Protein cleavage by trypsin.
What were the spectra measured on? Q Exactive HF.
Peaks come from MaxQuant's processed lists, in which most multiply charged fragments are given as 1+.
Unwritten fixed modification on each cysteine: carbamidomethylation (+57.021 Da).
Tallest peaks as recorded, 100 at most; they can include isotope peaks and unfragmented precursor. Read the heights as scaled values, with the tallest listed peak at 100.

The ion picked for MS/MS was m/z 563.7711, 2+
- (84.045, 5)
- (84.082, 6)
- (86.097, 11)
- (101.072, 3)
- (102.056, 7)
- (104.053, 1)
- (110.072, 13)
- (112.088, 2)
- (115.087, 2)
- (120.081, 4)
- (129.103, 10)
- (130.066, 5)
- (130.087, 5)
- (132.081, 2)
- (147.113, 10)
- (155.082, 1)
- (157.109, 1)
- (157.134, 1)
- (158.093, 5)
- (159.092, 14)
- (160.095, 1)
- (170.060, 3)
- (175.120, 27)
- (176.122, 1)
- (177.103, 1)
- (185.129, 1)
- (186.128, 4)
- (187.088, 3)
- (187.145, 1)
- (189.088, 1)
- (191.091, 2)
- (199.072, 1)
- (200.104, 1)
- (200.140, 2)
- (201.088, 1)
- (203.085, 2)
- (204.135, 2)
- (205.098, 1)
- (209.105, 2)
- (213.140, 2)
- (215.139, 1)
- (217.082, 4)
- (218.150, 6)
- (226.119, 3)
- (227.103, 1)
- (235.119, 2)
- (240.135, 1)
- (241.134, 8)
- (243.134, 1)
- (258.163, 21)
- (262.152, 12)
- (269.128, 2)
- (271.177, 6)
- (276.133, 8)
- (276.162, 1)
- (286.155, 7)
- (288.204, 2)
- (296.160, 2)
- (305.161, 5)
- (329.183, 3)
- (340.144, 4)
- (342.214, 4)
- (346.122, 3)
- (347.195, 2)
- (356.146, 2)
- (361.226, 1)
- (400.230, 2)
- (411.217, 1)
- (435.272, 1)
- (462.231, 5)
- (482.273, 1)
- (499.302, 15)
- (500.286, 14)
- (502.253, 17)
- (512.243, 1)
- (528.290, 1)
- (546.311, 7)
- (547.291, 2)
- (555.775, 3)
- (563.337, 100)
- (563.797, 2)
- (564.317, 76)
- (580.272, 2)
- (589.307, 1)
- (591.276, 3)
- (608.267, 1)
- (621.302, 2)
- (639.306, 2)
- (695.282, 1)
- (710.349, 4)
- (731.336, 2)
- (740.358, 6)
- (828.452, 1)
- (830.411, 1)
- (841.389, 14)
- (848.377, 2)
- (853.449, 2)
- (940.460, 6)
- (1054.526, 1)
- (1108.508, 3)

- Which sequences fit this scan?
  WVMAHPEEK [near certain]

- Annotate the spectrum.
  147.113 y1, 502.253 y4, 639.306 y5, 710.349 y6, 841.389 y7, 940.460 y8, 286.155 b2, 129.103 y1-18, 130.087 y1-17, 621.302 y5-18, 258.163 a2, 340.144 internal MAH, 356.146 internal PEE, 84.045 immonium E-18, 84.082 immonium K-17, 102.056 immonium E, 104.053 immonium M, 110.072 immonium H, 159.092 immonium W, 160.095 immonium W isotope

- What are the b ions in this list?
  b2.

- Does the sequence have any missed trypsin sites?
  No missed cleavages.

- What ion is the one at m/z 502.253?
  m/z 502.253 is due to y4, that is, the last 4 residues (PEEK), charge 1+.